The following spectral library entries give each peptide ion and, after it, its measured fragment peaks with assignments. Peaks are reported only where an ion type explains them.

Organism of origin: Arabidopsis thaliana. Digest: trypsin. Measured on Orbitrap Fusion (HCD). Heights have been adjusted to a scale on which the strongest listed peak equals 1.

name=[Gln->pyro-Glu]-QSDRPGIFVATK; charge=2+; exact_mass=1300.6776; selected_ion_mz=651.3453
m/z (Th)  relative abundance  Ion
101.070  0.034  Q immonium
120.080  0.276  F immonium
129.102  0.391  y1-H2O
130.086  0.254  y1-NH3
147.112  0.469  y1
173.093  0.045  AT internal
230.149  0.147  y2-H2O
248.160  0.785  y2
301.187  0.088  y3-H2O
319.197  0.379  y3
369.183  0.056  b7²⁺
418.267  0.068  y4
442.715  0.177  b8²⁺
470.201  0.169  b4
492.249  0.131  b9²⁺
494.799  0.201  y9²⁺
565.336  0.116  y5
624.272  0.113  b6
642.341  0.390  precursor-H2O²⁺
709.363  0.102  a7
737.356  0.628  b7
832.492  0.142  y8
856.427  0.207  a8
884.425  1.000  b8
955.499  0.486  a9
983.492  0.629  b9
1026.534  0.477  a10
1054.527  0.798  b10
1127.581  0.211  a11
1155.575  0.260  b11
1173.628  0.064  y11-NH3
Assignment confidence: 0.99

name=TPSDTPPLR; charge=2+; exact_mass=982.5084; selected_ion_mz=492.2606
m/z (Th)  relative abundance  Ion
171.113  0.796  a2
175.119  0.296  y1
199.107  0.523  b2
300.119  0.357  PSD internal
385.258  0.311  y3
401.169  0.306  b4
482.309  1.000  y4
583.356  0.692  y5
698.384  0.390  y6
785.414  0.461  y7
Assignment confidence: 0.99

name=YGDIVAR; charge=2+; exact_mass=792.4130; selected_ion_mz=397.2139
m/z (Th)  relative abundance  Ion
72.080  0.019  V immonium
86.096  0.068  L/I immonium
136.075  1.000  Y immonium
158.093  0.017  y1-NH3
175.119  0.129  y1
193.097  0.060  a2
221.091  0.042  b2
229.128  0.050  y2-NH3
246.157  0.044  y2
286.140  0.060  GDI internal
336.119  0.063  b3
345.225  0.113  y3
458.309  0.243  y4
573.337  0.143  y5
612.352  0.016  y6-H2O
630.358  0.374  y6
Assignment confidence: 0.99